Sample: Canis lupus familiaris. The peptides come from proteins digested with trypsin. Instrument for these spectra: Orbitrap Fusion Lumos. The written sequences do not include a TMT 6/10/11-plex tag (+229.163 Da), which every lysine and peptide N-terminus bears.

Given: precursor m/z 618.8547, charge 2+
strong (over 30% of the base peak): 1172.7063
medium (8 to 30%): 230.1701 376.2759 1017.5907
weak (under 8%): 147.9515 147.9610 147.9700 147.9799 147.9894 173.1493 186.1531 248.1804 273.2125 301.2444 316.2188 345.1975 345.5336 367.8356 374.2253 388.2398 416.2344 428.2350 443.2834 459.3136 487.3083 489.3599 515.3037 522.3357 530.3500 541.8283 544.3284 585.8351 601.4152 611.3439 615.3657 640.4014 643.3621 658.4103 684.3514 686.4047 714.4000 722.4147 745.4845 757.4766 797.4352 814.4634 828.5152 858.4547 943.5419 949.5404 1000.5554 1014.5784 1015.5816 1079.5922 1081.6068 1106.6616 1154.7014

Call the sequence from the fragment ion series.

Precursor m/z 618.8547, charge 2+, neutral mass 1235.695 Da.

The b series is read from the N-terminus and starts from a proton (1.007):
b1 345.1975: +344.1902 = D with the terminal +229.16
b2 416.2344: +71.0369 = A
b3 515.3037: +99.0693 = V
b4 643.3621: +128.0584 = Q
b5 714.4000: +71.0379 = A
How far from the last b ion to MH+ minus water? 504.29 = tentatively K(+229.16) + M(+15.99), order unknown

Putting the steps together: DAVQA[504.29]. This is not a full sequence.

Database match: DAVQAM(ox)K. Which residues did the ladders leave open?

- M(ox)K(tmt): calculated 504.293, observed 504.29
The whole peptide comes to 1235.695 Da, against 1235.695 measured.

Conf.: 99%
Labelled peaks: 376.2759 (y1), 722.4147 (y4), 345.1975 (b1), 416.2344 (b2), 515.3037 (b3), 643.3621 (b4), 714.4000 (b5), 459.3136 (y2-CH4SO), 530.3500 (y3-CH4SO), 658.4103 (y4-CH4SO), 757.4766 (y5-CH4SO), 828.5152 (y6-CH4SO), 797.4352 (b6-CH4SO), 388.2398 (a2), 487.3083 (a3), 615.3657 (a4), 686.4047 (a5), 230.1701 (intact tag)